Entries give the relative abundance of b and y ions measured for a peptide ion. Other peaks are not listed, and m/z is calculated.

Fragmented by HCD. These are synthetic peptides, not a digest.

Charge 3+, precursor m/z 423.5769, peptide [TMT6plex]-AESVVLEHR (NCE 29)
m/z 156.593: 30 y2²⁺
m/z 175.119: 170 y1
m/z 277.656: 160 y4²⁺
m/z 301.207: 40 b1
m/z 312.178: 450 y2
m/z 327.190: 100 y5²⁺
m/z 430.250: 170 b2
m/z 441.220: 470 y3
m/z 517.282: 890 b3
m/z 554.305: 1000 y4
m/z 616.350: 990 b4
m/z 653.373: 460 y5
m/z 715.419: 340 b5
m/z 828.503: 20 b6

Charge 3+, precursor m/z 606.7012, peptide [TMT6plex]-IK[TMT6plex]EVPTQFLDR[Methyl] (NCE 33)
m/z 189.135: 640 y1
m/z 304.162: 20 y2
m/z 343.254: 60 b1
m/z 350.760: 80 b2²⁺
m/z 415.281: 770 b3²⁺
m/z 417.246: 30 y3
m/z 445.740: 70 y7²⁺
m/z 464.815: 1000 b4²⁺
m/z 513.342: 50 b5²⁺
m/z 563.865: 90 b6²⁺
m/z 627.895: 240 b7²⁺
m/z 692.373: 50 y5
m/z 701.429: 130 b8²⁺
m/z 738.425: 90 y10²⁺
m/z 757.971: 30 b9²⁺
m/z 793.420: 60 y6
m/z 815.484: 200 b10²⁺
m/z 829.555: 30 b3
m/z 890.473: 470 y7
m/z 928.623: 80 b4
m/z 989.541: 60 y8
m/z 1118.584: 20 y9

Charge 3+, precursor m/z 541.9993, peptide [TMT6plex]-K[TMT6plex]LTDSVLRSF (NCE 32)
m/z 166.086: 101 y1
m/z 253.118: 130 y2
m/z 294.218: 87 b1²⁺
m/z 350.760: 130 b2²⁺
m/z 401.284: 130 b3²⁺
m/z 458.797: 1000 b4²⁺
m/z 502.313: 304 b5²⁺
m/z 522.303: 87 y4
m/z 551.847: 638 b6²⁺
m/z 608.389: 333 b7²⁺
m/z 621.372: 58 y5
m/z 708.404: 652 y6
m/z 823.431: 159 y7
m/z 924.479: 188 y8
m/z 1037.563: 217 y9

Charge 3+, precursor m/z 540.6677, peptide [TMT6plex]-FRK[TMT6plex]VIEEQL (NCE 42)
m/z 132.102: 694 y1
m/z 260.160: 48 y2
m/z 267.173: 97 b2²⁺
m/z 377.239: 113 b1
m/z 445.802: 129 b3²⁺
m/z 495.337: 323 b4²⁺
m/z 533.340: 129 b2
m/z 551.879: 323 b5²⁺
m/z 616.400: 1000 b6²⁺
m/z 680.921: 936 b7²⁺
m/z 744.951: 113 b8²⁺

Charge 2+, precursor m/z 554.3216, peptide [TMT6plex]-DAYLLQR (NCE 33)
m/z 175.119: 930 y1
m/z 303.178: 70 y2
m/z 345.197: 440 b1
m/z 416.234: 160 b2
m/z 529.346: 80 y4
m/z 579.298: 570 b3
m/z 692.382: 1000 b4
m/z 763.446: 470 y6
m/z 805.466: 560 b5
m/z 933.524: 230 b6

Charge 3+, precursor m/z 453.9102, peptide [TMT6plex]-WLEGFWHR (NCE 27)
m/z 156.593: 70 y2²⁺
m/z 175.119: 300 y1
m/z 249.632: 290 y3²⁺
m/z 312.178: 620 y2
m/z 323.166: 190 y4²⁺
m/z 351.677: 350 y5²⁺
m/z 416.198: 20 y6²⁺
m/z 416.250: 350 b1
m/z 498.257: 1000 y3
m/z 529.334: 760 b2
m/z 593.306: 20 b7²⁺
m/z 645.326: 140 y4
m/z 658.376: 320 b3
m/z 702.347: 490 y5
m/z 715.398: 640 b4
m/z 831.390: 80 y6
m/z 862.466: 210 b5
m/z 1048.545: 20 b6

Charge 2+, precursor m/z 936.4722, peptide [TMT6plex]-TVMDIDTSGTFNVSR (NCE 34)
m/z 175.119: 220 y1
m/z 262.151: 70 y2
m/z 331.218: 580 b1
m/z 361.219: 40 y3
m/z 430.286: 460 b2
m/z 475.262: 70 y4
m/z 561.327: 210 b3
m/z 622.331: 70 y5
m/z 676.354: 1000 b4
m/z 780.400: 90 y7
m/z 789.438: 180 b5
m/z 867.432: 100 y8
m/z 904.465: 770 b6
m/z 968.480: 990 y9
m/z 1005.512: 100 b7
m/z 1083.506: 240 y10
m/z 1092.544: 50 b8
m/z 1149.566: 60 b9
m/z 1196.591: 530 y11
m/z 1250.614: 80 b10
m/z 1311.618: 200 y12
m/z 1397.682: 40 b11
m/z 1442.658: 260 y13
m/z 1511.725: 60 b12
m/z 1541.726: 170 y14
m/z 1697.825: 50 b14

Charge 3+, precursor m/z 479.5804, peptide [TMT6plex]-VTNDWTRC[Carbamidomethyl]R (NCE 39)
m/z 175.119: 160 y1
m/z 246.129: 20 y3²⁺
m/z 296.653: 50 y4²⁺
m/z 329.239: 170 b1
m/z 335.150: 110 y2
m/z 389.693: 1000 y5²⁺
m/z 430.286: 100 b2
m/z 447.206: 20 y6²⁺
m/z 504.227: 20 y7²⁺
m/z 544.329: 90 b3
m/z 551.796: 20 b7²⁺
m/z 554.751: 70 y8²⁺
m/z 592.298: 10 y4
m/z 631.811: 30 b8²⁺
m/z 659.356: 300 b4

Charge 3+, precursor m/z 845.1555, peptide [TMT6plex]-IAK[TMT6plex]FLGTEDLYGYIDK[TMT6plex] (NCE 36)
m/z 343.254: 120 b1
m/z 376.276: 340 y1
m/z 386.278: 50 b3²⁺
m/z 414.291: 30 b2
m/z 459.812: 80 b4²⁺
m/z 491.303: 200 y2
m/z 516.354: 120 b5²⁺
m/z 544.865: 80 b6²⁺
m/z 595.389: 70 b7²⁺
m/z 604.387: 180 y3
m/z 659.910: 90 b8²⁺
m/z 717.424: 1000 b9²⁺
m/z 767.450: 100 y4
m/z 771.549: 20 b3
m/z 773.966: 310 b10²⁺
m/z 824.472: 390 y5
m/z 855.498: 140 b11²⁺
m/z 884.008: 190 b12²⁺
m/z 918.618: 30 b4
m/z 965.540: 60 b13²⁺
m/z 987.535: 230 y6
m/z 1022.082: 30 b14²⁺
m/z 1031.702: 30 b5
m/z 1060.588: 20 y14²⁺
m/z 1079.595: 40 b15²⁺
m/z 1088.723: 20 b6
m/z 1096.106: 50 y15²⁺
m/z 1100.619: 120 y7
m/z 1215.646: 50 y8
m/z 1318.813: 20 b8
m/z 1344.688: 20 y9
m/z 1433.840: 70 b9
m/z 1502.758: 50 y11
m/z 1546.925: 30 b10
m/z 1615.842: 20 y12

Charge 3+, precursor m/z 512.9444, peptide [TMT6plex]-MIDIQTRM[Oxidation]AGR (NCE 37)
m/z 175.119: 100 y1
m/z 232.140: 40 y2
m/z 303.178: 100 y3
m/z 361.211: 130 b1
m/z 450.213: 20 y4
m/z 474.295: 100 b2
m/z 474.756: 150 y8²⁺
m/z 544.310: 40 b7²⁺
m/z 589.322: 1000 b3
m/z 681.857: 20 b10²⁺
m/z 702.406: 150 b4
m/z 830.464: 50 b5
m/z 931.512: 20 b6

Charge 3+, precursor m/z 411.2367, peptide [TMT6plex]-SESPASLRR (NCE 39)
m/z 175.119: 920 y1
m/z 222.656: 40 y3²⁺
m/z 266.172: 70 y4²⁺
m/z 317.202: 140 b1
m/z 331.220: 30 y2
m/z 350.217: 280 y6²⁺
m/z 393.733: 310 y7²⁺
m/z 446.245: 600 b2
m/z 458.254: 90 y8²⁺
m/z 529.296: 140 b8²⁺
m/z 531.336: 90 y4
m/z 533.277: 1000 b3
m/z 602.373: 80 y5
m/z 699.426: 70 y6
m/z 701.367: 80 b5
m/z 788.399: 60 b6

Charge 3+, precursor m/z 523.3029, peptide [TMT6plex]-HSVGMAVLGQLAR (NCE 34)
m/z 175.119: 100 y1
m/z 227.634: 30 b2²⁺
m/z 246.156: 40 y2
m/z 277.168: 30 b3²⁺
m/z 305.679: 550 b4²⁺
m/z 329.206: 70 y6²⁺
m/z 359.240: 70 y3
m/z 367.229: 70 b1
m/z 371.199: 440 b5²⁺
m/z 406.718: 920 b6²⁺
m/z 454.261: 120 b2
m/z 456.252: 110 b7²⁺
m/z 487.299: 120 y4
m/z 544.320: 1000 y5
m/z 553.330: 90 b3
m/z 610.351: 410 b4
m/z 657.404: 820 y6
m/z 741.392: 230 b5
m/z 756.473: 240 y7
m/z 812.429: 390 b6
m/z 827.510: 160 y8
m/z 911.497: 150 b7
m/z 1015.572: 60 y10

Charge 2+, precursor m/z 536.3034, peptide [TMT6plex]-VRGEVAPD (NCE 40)
m/z 231.098: 1000 y2
m/z 302.135: 90 y3
m/z 329.239: 40 b1
m/z 336.206: 530 b4²⁺
m/z 385.740: 210 b5²⁺
m/z 421.258: 240 b6²⁺
m/z 469.785: 80 b7²⁺
m/z 485.340: 30 b2
m/z 671.404: 200 b4
m/z 770.472: 180 b5
m/z 841.509: 210 b6

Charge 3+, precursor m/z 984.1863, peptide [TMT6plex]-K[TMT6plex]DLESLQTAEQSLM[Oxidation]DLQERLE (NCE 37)
m/z 148.060: 10 y1
m/z 261.145: 20 y2
m/z 351.731: 460 b2²⁺
m/z 408.273: 60 b3²⁺
m/z 417.246: 150 y3
m/z 472.794: 330 b4²⁺
m/z 516.310: 590 b5²⁺
m/z 546.288: 130 y4
m/z 572.853: 470 b6²⁺
m/z 587.428: 60 b1
m/z 636.882: 1000 b7²⁺
m/z 674.347: 160 y5
m/z 687.406: 460 b8²⁺
m/z 702.455: 130 b2
m/z 722.924: 320 b9²⁺
m/z 787.431: 830 y6
m/z 815.539: 40 b3
m/z 851.475: 180 b11²⁺
m/z 894.991: 90 b12²⁺
m/z 902.458: 200 y7
m/z 944.582: 120 b4
m/z 1031.614: 100 b5
m/z 1049.493: 70 y8
m/z 1144.698: 110 b6
m/z 1162.577: 40 y9
m/z 1249.609: 110 y10
m/z 1272.756: 120 b7
m/z 1373.804: 30 b8
m/z 1377.668: 30 y11
m/z 1573.884: 30 b10
m/z 1577.748: 20 y13